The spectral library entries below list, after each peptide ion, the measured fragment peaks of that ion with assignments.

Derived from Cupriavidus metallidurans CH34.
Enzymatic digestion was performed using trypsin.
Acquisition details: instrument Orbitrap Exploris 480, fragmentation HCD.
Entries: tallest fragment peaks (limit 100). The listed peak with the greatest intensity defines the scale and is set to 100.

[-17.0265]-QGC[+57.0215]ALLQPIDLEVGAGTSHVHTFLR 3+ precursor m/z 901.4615
1949.018 / 3 "y_18", 1851.962 / 2 "y_17", 1740.858 / 3, 1739.876 / 5, 1738.896 / 7 "y_16"
1624.854 / 5, 1623.871 / 5 "y_15", 1510.772 / 14 "y_14", 1493.754 / 2 "y_14-NH3", 1492.724 / 2
1413.708 / 2, 1381.737 / 23 "y_13", 1364.710 / 2 "y_13-NH3", 1344.676 / 2, 1282.664 / 45 "y_12"
1276.655 / 3, 1265.647 / 3 "y_12-NH3", 1264.664 / 2 "y_12-H2O", 1227.617 / 2, 1225.640 / 9 "y_11"
1177.581 / 2, 1154.604 / 18 "y_10", 1100.530 / 2, 1097.582 / 5 "y_9", 1096.582 / 2
1095.599 / 3 "y_20^2", 1039.047 / 2 "y_19^2", 1030.537 / 24 "y_19-NH3^2", 1030.046 / 14 "y_19-H2O^2", 1021.526 / 3
996.536 / 7 "y_8", 975.015 / 30 "y_18^2", 966.005 / 6 "y_18-H2O^2", 964.467 / 2, 963.461 / 2
926.490 / 2 "y_17^2", 909.502 / 6 "y_7", 899.482 / 4, 892.434 / 2, 870.934 / 2
869.948 / 6 "y_16^2", 812.433 / 6 "y_15^2", 803.426 / 2 "y_15-H2O^2", 800.411 / 6, 795.421 / 2
772.446 / 7 "y_6", 756.396 / 3 "y_14^2 iso1", 755.894 / 3 "y_14^2", 691.370 / 7 "y_13^2", 688.331 / 2
687.336 / 6, 687.028 / 2, 679.337 / 3, 678.341 / 2, 673.378 / 16 "y_5"
667.364 / 5 "internal-PIDLEV", 641.833 / 6 "y_12^2", 639.372 / 2, 627.305 / 2, 626.293 / 5 "b_6"
568.297 / 15 "internal-PIDLE", 551.279 / 2, 550.288 / 6, 540.305 / 3, 536.322 / 8 "y_4"
522.292 / 2, 515.210 / 2, 513.212 / 37 "b_5", 485.217 / 15 "a_5", 439.256 / 7 "internal-PIDL"
437.203 / 11, 436.218 / 2, 435.272 / 5 "y_3", 411.261 / 5, 402.125 / 4
400.128 / 100 "b_4", 397.156 / 2, 372.133 / 8 "a_4", 358.161 / 5 "internal-DLE", 355.233 / 2 "internal-LLQ"
339.204 / 3 "internal-LQP", 338.182 / 9 "internal-VHT", 331.087 / 2, 329.091 / 76 "b_3", 327.129 / 2
326.171 / 22 "internal-PID", 309.119 / 42, 301.096 / 2 "a_3", 294.183 / 2, 288.204 / 3 "y_2"
281.124 / 11, 243.134 / 2 "internal-LE", 242.149 / 6 "internal-LQ", 229.118 / 6 "internal-ID", 227.175 / 3 "internal-LL"
211.144 / 6 "internal-PI", 208.108 / 2, 201.123 / 4 "internal-ID-CO", 199.180 / 3 "internal-LL-CO", 186.087 / 2 "internal-GAG"
Chance of being right: 99%

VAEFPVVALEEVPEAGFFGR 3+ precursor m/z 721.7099
1237.589 / 4 "y_11", 1109.541 / 5, 1017.641 / 7, 956.516 / 5, 918.578 / 13
880.428 / 100 "y_8", 858.487 / 5, 819.510 / 9, 813.450 / 10 "b_8", 783.383 / 14 "y_7"
742.402 / 4 "b_7", 738.408 / 6, 714.398 / 6, 654.337 / 27 "y_6", 643.344 / 9 "b_6"
640.299 / 4, 623.388 / 8, 584.312 / 5, 583.294 / 11 "y_5", 542.271 / 6
524.316 / 4, 440.719 / 18 "y_8^2", 427.270 / 4, 395.271 / 5, 379.208 / 6 "y_3"
367.233 / 6 "internal-PVVA", 360.724 / 4, 344.193 / 4, 342.202 / 5, 328.176 / 4
300.155 / 20 "b_3", 298.993 / 3, 298.140 / 7 "internal-PEA", 296.196 / 16 "internal-PVV", 283.139 / 4
270.184 / 3, 268.200 / 4, 268.166 / 6, 259.091 / 7 "internal-EE", 244.094 / 3
243.133 / 9 "internal-LE", 229.120 / 6 "internal-EV", 227.102 / 11 "internal-PE", 212.141 / 4, 207.054 / 4
201.124 / 8 "internal-EV-CO", 201.089 / 4 "internal-AE", 199.108 / 14 "internal-PE-CO", 197.127 / 18 "internal-PV", 186.088 / 4
185.165 / 6, 185.129 / 6 "internal-AL", 185.094 / 4, 183.149 / 8, 175.119 / 12 "y_1"
171.150 / 3, 171.112 / 20 "b_2", 169.133 / 11 "internal-PV-CO", 159.091 / 8, 157.134 / 6 "internal-AL-CO"
Chance of being right: 99%

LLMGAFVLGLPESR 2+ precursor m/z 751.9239
1276.669 / 44 "y_12", 1202.663 / 17, 1145.629 / 59 "y_11", 1124.540 / 16, 1088.596 / 22 "y_10"
1061.618 / 14, 1018.567 / 27, 1017.578 / 54 "y_9", 1000.562 / 15 "y_9-NH3", 938.475 / 29
898.493 / 14, 874.450 / 22, 870.501 / 61 "y_8", 771.437 / 95 "y_7", 743.465 / 14
658.354 / 100 "y_6", 498.254 / 13, 488.242 / 54 "y_4", 482.274 / 10, 471.218 / 35 "y_4-NH3"
407.232 / 16, 299.174 / 13, 276.133 / 13 "internal-GAF", 262.151 / 29 "y_2", 261.159 / 22
261.124 / 14, 260.197 / 12, 260.106 / 29 "internal-MGA", 253.116 / 13, 242.151 / 33
240.133 / 12, 233.128 / 25, 228.134 / 28, 227.175 / 55 "b_2", 226.120 / 19
212.103 / 16, 211.145 / 20 "internal-LP", 205.151 / 10, 201.124 / 21, 199.180 / 61 "a_2"
197.127 / 18, 189.069 / 11 "internal-MG", 186.088 / 15, 185.166 / 18, 185.129 / 12
183.149 / 30 "internal-LP-CO", 175.119 / 42 "y_1", 173.128 / 28, 171.112 / 12 "internal-LG", 169.133 / 14
169.097 / 53, 159.091 / 25, 159.076 / 15, 155.118 / 12
Chance of being right: 99%

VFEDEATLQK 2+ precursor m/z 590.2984
1080.517 / 16 "y_9", 1063.500 / 2 "y_9-NH3", 934.672 / 2, 933.452 / 50 "y_8", 917.419 / 1
916.431 / 8 "y_8-NH3", 915.439 / 11 "y_8-H2O", 898.422 / 1, 831.500 / 2, 804.409 / 33 "y_7"
804.218 / 2, 788.345 / 2, 787.370 / 3, 786.403 / 2 "y_7-H2O", 770.333 / 1
689.384 / 12 "y_6", 675.263 / 2, 671.375 / 2 "y_6-H2O", 660.287 / 2, 659.292 / 4
641.277 / 6, 631.291 / 1, 623.267 / 3, 615.265 / 1, 613.272 / 1
560.338 / 12 "y_5", 546.204 / 5, 530.241 / 2, 528.193 / 11, 521.188 / 1 "internal-FEDE"
513.229 / 2, 512.237 / 5, 510.185 / 7, 501.195 / 1, 489.302 / 13 "y_4"
472.280 / 1 "y_4-NH3", 445.158 / 3 "internal-EDEA", 427.147 / 2, 417.164 / 4 "internal-DEAT", 414.234 / 2 "internal-ATLQ"
399.151 / 7, 397.210 / 2, 392.140 / 4, 388.255 / 15 "y_3", 381.140 / 1
376.185 / 1 "b_3", 374.122 / 4 "internal-EDE", 371.231 / 2 "y_3-NH3", 356.110 / 3 "internal-EDE-H2O", 353.220 / 2
343.199 / 2 "internal-TLQ", 338.099 / 1, 328.121 / 1, 322.158 / 2, 316.114 / 5 "internal-DEA"
305.126 / 1, 302.136 / 2 "internal-EAT", 284.124 / 2 "internal-EAT-H2O", 277.118 / 11 "internal-FE", 275.171 / 16 "y_2"
268.166 / 2, 258.144 / 14 "y_2-NH3", 257.161 / 9 "y_2-H2O", 249.154 / 1, 249.123 / 14 "internal-FE-CO"
247.144 / 27 "b_2", 245.075 / 5 "internal-ED", 242.151 / 4 "internal-LQ", 240.134 / 2, 239.151 / 2
227.067 / 2 "internal-ED-H2O", 219.149 / 100 "a_2", 219.128 / 1, 219.120 / 2, 217.080 / 1 "internal-ED-CO"
215.139 / 2 "internal-TL", 201.087 / 2 "internal-EA", 197.127 / 1 "internal-TL-H2O", 187.143 / 2 "internal-TL-CO", 186.090 / 1
175.119 / 1, 173.092 / 1 "internal-AT", 159.092 / 3, 147.112 / 9 "y_1", 144.716 / 1
136.076 / 2, 130.087 / 4 "y_1-NH3", 129.102 / 8 "y_1-H2O", 123.910 / 1
Chance of being right: 99%